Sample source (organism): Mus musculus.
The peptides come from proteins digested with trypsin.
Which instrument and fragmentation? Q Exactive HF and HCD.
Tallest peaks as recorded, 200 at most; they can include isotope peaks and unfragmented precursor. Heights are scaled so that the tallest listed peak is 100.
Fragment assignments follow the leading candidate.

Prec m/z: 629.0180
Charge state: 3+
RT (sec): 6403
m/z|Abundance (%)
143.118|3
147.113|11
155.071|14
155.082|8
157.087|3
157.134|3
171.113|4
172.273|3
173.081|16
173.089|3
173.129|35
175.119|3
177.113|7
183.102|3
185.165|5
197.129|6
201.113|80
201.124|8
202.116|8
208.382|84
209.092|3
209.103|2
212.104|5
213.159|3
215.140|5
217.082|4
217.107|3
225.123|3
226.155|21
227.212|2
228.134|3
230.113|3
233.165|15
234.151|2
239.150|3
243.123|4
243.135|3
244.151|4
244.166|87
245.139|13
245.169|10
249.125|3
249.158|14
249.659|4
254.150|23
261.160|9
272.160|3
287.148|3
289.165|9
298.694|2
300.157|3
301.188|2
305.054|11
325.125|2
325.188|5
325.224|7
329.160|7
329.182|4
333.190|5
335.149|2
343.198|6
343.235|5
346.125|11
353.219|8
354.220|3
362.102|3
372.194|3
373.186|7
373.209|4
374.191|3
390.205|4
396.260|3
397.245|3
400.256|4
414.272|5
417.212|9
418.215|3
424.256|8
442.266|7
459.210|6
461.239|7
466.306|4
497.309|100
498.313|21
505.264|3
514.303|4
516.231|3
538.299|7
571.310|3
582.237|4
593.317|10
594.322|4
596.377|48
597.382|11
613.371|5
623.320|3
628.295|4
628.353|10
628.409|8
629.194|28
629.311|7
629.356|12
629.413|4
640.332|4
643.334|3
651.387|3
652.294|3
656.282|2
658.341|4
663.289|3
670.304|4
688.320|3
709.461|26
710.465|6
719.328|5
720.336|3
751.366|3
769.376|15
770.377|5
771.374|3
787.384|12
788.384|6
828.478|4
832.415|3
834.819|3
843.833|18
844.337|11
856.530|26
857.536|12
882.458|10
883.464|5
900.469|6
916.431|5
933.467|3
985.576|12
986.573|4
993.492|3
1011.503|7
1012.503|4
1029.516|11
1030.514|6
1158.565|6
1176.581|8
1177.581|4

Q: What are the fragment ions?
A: {"147.113": "y1 +K", "244.166": "y2 +P", "343.235": "y3 +V", "400.256": "y4 +G", "497.309": "y5 +P", "249.158": "y5²⁺", "596.377": "y6 +V", "298.694": "y6²⁺", "709.461": "y7 +I", "856.530": "y8 +F", "985.576": "y9 +E", "171.113": "b2 +LG", "272.160": "b3 +T", "343.198": "b4 +A", "442.266": "b5 +V", "658.341": "b7 +SE", "787.384": "b8 +E", "900.469": "b9 +I", "1029.516": "b10 +E", "1176.581": "b11 +F", "226.155": "y2-H2O", "325.224": "y3-H2O", "254.150": "b3-H2O", "325.188": "b4-H2O", "424.256": "b5-H2O", "640.332": "b7-H2O", "769.376": "b8-H2O", "882.458": "b9-H2O", "1011.503": "b10-H2O", "1158.565": "b11-H2O", "143.118": "a2", "414.272": "a5", "155.082": "int PG", "185.165": "int IV-CO", "197.129": "int VP", "212.104": "int GTA-H2O", "213.159": "int IV", "215.140": "int EI-CO", "217.082": "int SE", "225.123": "int EI-H2O", "230.113": "int GTA", "233.165": "int FI-CO", "243.135": "int EI", "261.160": "int FI", "329.182": "int GTAV", "346.125": "int SEE", "353.219": "int VPGV", "372.194": "int IEF-H2O", "390.205": "int IEF", "459.210": "int SEEI", "245.169": "y2 M+1", "249.659": "y5²⁺ M+1", "354.220": "int VPGV M+1", "498.313": "y5 M+1", "597.382": "y6 M+1", "710.465": "y7 M+1", "770.377": "b8-H2O M+1", "771.374": "b8-H2O M+2", "788.384": "b8 M+1", "857.536": "y8 M+1", "883.464": "b9-H2O M+1", "986.573": "y9 M+1", "1012.503": "b10-H2O M+1", "1030.514": "b10 M+1", "1177.581": "b11 M+1"}

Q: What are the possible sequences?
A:
  LGTAVSEEIEFIVPGVPK (confidence 99%)

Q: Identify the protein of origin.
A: Neural cell adhesion molecule L1-like protein (Chl1, P70232), residues 115 to 132.

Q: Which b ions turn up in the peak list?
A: b2, b3, b4, b5, b7, b8, b9, b10 and b11.

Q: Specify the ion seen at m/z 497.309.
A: m/z 497.309, ion y5, the last 5 residues (PGVPK), charge 1+.